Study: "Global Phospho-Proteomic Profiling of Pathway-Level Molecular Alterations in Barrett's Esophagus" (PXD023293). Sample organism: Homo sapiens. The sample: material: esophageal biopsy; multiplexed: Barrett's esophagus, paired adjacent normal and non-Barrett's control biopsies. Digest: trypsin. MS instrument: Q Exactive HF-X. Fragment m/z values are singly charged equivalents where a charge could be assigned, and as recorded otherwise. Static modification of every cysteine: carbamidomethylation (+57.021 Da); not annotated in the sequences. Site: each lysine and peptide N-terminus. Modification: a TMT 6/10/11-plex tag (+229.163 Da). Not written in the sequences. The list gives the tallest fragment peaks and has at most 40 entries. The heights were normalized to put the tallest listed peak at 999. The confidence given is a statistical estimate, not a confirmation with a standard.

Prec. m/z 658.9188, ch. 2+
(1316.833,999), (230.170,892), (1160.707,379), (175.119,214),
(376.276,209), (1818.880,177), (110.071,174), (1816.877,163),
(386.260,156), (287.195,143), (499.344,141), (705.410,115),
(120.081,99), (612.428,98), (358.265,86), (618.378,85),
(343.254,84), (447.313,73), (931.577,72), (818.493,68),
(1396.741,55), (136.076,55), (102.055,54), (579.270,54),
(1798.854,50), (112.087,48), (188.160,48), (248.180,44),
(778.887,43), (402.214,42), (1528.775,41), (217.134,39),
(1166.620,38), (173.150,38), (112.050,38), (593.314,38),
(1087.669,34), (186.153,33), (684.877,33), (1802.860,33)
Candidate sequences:
#1 GVLLSGGQK (confidence 99%)
Modifications: only the fixed ones
Theoretical neutral mass: 1315.8229 Da
Matched intensity: 58%
Bonds covered: 6 of 8
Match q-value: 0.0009
Protein: ATP-binding cassette sub-family B member 10, mitochondrial (ABCB10, Q9NRK6)
Protein's organism: Homo sapiens
Precursor neutral mass: 1315.823 Da
Fragment annotation:
| m/z | ion |
|---|---|
| 230.170 | intact tag |
| 287.195 | b(1) |
| 358.265 | a(2) |
| 376.276 | y(1) |
| 386.260 | b(2) |
| 499.344 | b(3) |
| 612.428 | b(4) |
| 618.378 | y(4) |
| 705.410 | y(5) |
| 818.493 | y(6) |
| 931.577 | y(7) |
| 1316.833 | parent |